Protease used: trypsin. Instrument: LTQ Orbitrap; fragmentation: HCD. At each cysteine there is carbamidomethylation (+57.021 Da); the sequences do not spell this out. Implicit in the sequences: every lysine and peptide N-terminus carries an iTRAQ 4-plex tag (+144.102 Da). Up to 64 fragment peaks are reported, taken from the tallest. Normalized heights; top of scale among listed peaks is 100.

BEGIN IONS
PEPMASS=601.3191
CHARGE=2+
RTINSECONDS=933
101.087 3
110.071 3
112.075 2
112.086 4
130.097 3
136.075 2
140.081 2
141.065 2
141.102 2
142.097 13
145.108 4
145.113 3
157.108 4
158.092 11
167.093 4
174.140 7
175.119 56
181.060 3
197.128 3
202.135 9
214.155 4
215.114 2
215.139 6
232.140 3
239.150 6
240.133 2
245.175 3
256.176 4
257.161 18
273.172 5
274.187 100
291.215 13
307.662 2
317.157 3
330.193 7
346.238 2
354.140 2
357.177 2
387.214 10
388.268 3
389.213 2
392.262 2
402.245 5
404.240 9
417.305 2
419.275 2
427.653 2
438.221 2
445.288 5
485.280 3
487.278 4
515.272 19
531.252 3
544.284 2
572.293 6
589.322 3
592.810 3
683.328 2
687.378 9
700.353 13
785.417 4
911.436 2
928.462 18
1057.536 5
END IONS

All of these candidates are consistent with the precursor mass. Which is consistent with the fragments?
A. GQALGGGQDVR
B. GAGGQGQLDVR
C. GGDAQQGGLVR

Option: B; peptide: GAGGQGQLDVR. Matched b and y ions stand at 5 for A, 11 for B and 3 for C.

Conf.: 99%
Peak assignments: 175.119 -> y1, 274.187 -> y2, 389.213 -> y3, 687.378 -> y6, 273.172 -> b2, 330.193 -> b3, 387.214 -> b4, 515.272 -> b5, 572.293 -> b6, 700.353 -> b7, 928.462 -> b9, 157.108 -> y1-H2O, 158.092 -> y1-NH3, 256.176 -> y2-H2O, 257.161 -> y2-NH3, 485.280 -> y4-NH3, 683.328 -> b7-NH3, 911.436 -> b9-NH3, 245.175 -> a2, 487.278 -> a5, 592.810 -> prec-NH3²⁺, 357.177 -> int. QLD, 112.086 -> immonium R-NH3